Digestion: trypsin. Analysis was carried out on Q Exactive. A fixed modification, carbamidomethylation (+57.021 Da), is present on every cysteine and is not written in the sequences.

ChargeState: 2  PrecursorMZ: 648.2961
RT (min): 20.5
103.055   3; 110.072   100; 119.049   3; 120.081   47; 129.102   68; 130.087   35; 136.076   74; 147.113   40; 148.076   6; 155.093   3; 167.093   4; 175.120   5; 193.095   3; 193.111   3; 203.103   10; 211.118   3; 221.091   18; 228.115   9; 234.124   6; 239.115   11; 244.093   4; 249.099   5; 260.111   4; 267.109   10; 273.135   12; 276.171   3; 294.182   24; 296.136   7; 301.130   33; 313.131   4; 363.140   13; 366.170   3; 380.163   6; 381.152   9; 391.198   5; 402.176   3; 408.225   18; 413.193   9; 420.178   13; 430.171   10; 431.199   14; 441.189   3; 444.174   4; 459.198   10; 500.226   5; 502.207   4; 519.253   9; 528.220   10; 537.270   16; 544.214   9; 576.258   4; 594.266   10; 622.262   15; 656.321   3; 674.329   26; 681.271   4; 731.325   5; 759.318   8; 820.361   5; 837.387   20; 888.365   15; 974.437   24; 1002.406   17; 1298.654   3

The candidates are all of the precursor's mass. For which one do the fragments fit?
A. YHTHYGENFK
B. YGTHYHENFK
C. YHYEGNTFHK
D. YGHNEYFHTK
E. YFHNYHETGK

Best fit: B
b and y ions matched: 10 for A, 14 for B, 2 for C, 2 for D and 1 for E.

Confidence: 0.99
Fragment matches: 110.072: immonium H | 136.076: immonium Y | 129.102: y1-H2O+ | 120.081: immonium F | 147.113: y1+ | 130.087: y1-NH3+ | 301.130: internal HY | 674.329: y5+ | 974.437: y7+ | 294.182: y2+ | 837.387: y6+ | 221.091: b2+ | 408.225: y3+ | 1002.406: b8+ | 537.270: y4+ | 622.262: b5+ | 888.365: b7+ | 363.140: internal HEN-H2O | 273.135: internal HY-CO | 239.115: internal TH | 594.266: a5+ | 459.198: b4+ | 528.220: internal HENF | 267.109: internal HE | 430.171: internal YHE | 381.152: internal HEN | 544.214: internal YHEN | 519.253: y4-H2O+ | 759.318: b6+ | 296.136: internal GTH | 380.163: b6++ | 249.099: internal HE-H2O | 391.198: y3-NH3+ | 820.361: y6-NH3+ | 731.325: a6+ | 244.093: internal EN | 276.171: y2-H2O+ | 402.176: internal THY | 441.189: b4-H2O+ | 656.321: y5-H2O+ | 193.095: a2+ | 211.118: internal TH-CO